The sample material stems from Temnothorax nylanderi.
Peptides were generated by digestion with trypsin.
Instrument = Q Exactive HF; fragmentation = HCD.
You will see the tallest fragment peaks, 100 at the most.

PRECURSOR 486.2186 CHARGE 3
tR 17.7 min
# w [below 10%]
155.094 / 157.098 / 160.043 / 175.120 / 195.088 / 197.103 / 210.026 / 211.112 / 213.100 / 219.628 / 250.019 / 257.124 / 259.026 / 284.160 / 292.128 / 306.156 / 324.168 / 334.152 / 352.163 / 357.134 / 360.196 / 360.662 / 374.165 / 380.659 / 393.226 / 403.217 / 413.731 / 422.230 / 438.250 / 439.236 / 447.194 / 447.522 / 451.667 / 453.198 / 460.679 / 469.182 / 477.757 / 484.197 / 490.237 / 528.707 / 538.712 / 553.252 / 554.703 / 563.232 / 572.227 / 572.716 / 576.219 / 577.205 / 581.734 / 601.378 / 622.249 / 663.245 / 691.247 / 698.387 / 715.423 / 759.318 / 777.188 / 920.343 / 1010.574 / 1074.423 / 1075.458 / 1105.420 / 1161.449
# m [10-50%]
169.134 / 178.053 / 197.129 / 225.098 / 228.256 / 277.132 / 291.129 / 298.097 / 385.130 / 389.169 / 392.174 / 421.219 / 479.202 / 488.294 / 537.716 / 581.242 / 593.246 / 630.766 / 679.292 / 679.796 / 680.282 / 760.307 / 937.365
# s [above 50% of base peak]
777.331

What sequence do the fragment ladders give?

Precursor m/z 486.2186 at 3+ works out to 1455.634 Da neutral mass.

y ions: C-terminus first, starting mass water plus a proton (19.018):
y1 175.120: +156.102 = R
y3 392.174: +217.054 = a gap that fits C(+57.02) + G (order open)
y4 479.202: +87.028 = S
y5 593.246: +114.044 = N
y6 680.282: +87.036 = S
y7 777.331: +97.049 = P
y8 937.365: +160.034 = C(+57.02)
y9 1074.423: +137.058 = H
y10 1161.449: +87.026 = S
Subtracting the last y ion from MH+: 295.19 = residues not identified by this step

What the steps support is (295.19 Da)SHC(+57.02)PSNS(217.054 Da)R; they leave the rest open.

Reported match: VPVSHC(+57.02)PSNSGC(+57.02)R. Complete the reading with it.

VPV accounts for the 295.19 gap (calc. 295.190).
GC(+57.02) accounts for the 217.054 gap (calc. 217.052).
Total: 1455.635 Da calculated, 1455.634 Da from the precursor.

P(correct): 0.99
Peak annotations: 175.12 is y1 +R, 392.17 is y3 +GC(+57.02), 479.20 is y4 +S, 593.25 is y5 +N, 680.28 is y6 +S, 777.33 is y7 +P, 389.17 is y7(2+), 937.37 is y8 +C(+57.02), 469.18 is y8(2+), 1074.42 is y9 +H, 537.72 is y9(2+), 1161.45 is y10 +S, 630.77 is y11(2+) +V, 679.29 is y12(2+) +P, 453.20 is y12(3+), 197.13 is b2 +VP, 576.22 is y5-NH3, 663.25 is y6-NH3, 759.32 is y7-H2O, 760.31 is y7-NH3, 380.66 is y7-NH3(2+), 920.34 is y8-NH3, 528.71 is y9-H2O(2+), 572.23 is y10-H2O(2+), 572.72 is y10-NH3(2+), 622.25 is y11-NH3(2+), 169.13 is a2, 197.10 is internal SH-CO, 225.10 is internal SH, 284.16 is internal PVS, 298.10 is internal HC(+57.02), 306.16 is internal VSH-H2O, 324.17 is internal VSH, 385.13 is internal SHC(+57.02), 421.22 is internal PVSH, 484.20 is internal VSHC(+57.02), 679.80 is y12(2+)+i